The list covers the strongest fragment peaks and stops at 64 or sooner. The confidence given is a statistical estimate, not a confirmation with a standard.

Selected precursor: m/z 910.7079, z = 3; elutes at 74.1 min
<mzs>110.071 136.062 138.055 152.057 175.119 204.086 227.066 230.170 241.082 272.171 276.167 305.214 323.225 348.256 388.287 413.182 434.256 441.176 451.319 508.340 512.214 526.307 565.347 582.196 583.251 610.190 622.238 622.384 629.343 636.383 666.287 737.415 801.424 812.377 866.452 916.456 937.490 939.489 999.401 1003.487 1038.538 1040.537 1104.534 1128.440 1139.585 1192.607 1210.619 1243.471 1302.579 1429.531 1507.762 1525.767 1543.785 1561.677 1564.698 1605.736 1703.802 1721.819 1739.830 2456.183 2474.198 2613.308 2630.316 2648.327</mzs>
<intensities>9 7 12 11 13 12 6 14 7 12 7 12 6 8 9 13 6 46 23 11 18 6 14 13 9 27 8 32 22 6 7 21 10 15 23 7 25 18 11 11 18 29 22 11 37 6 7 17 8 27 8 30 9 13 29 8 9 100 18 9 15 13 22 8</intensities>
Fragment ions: {"y10-CH4SO": 1040.54, "b12-H3PO4": 1429.53, "y10": 1104.53, "y5": 629.34, "y9-CH4SO": 939.49, "b10-H3PO4": 1243.47, "y5-CH4SO": 565.35, "y1": 175.12, "y2": 272.17, "b9-H3PO4": 1128.44, "b8-H3PO4": 999.40, "y9": 1003.49, "y7": 801.42, "b10-H3PO4^2": 622.24, "y8": 916.46, "b2-H3PO4": 227.07, "y6-CH4SO": 636.38}
Best candidate: [Acetyl]-S[Phospho]DQERETEEDEGVTSDTAPM[Oxidation]LPR (medium, 80%); or [Acetyl]-SDQERET[Phospho]EEDEGVTSDTAPM[Oxidation]LPR (very low, 15%)
Protein: RCG31229 (Tmem278, A6IUS3)
Protein positions: 2-24
Precursor neutral mass: 2729.102 Da

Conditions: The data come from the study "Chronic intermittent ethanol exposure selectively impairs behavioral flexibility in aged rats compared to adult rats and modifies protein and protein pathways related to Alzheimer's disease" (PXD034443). This sample is of Rattus norvegicus origin. The protease here was trypsin. MS used: Q Exactive HF.